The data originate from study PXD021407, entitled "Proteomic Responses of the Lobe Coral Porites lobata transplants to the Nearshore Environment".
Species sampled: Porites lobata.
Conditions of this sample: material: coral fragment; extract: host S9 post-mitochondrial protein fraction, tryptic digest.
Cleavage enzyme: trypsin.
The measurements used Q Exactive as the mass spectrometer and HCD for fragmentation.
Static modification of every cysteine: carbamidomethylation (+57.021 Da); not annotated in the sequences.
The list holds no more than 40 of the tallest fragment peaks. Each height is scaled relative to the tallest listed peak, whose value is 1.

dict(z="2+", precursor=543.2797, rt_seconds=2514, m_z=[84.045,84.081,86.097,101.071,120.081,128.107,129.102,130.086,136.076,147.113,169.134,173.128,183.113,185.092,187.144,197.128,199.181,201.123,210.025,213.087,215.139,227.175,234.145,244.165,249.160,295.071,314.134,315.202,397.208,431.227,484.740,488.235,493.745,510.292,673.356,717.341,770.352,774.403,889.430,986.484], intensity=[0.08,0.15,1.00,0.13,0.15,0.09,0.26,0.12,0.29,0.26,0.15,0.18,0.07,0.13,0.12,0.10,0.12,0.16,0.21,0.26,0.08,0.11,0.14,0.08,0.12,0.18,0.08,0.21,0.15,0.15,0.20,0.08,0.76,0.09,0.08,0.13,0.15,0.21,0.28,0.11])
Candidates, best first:
* VPDTYLYSK - 0.99
Molecular formula: C51H76N10O16
Precursor mass error: +0.7 ppm
Source protein: Uncharacterized protein (PLOB_00033633, A0ABN8P0M1)
Taxon: Porites lobata
Measured neutral mass: 1084.545 Da
Ions assigned:
86.097: imm L/I
493.745: y(8)++
136.076: imm Y
889.430: y(7)
129.102: y(1)-H2O
213.087: PD internal
147.113: y(1)
774.403: y(6)
484.740: y(8)-H2O++
84.081: imm K-NH3
397.208: y(3)
169.134: a(2)
234.145: y(2)
185.092: PD-CO internal
130.086: y(1)-NH3
986.484: y(8)
197.128: b(2)
510.292: y(4)
314.134: PDT internal
673.356: y(5)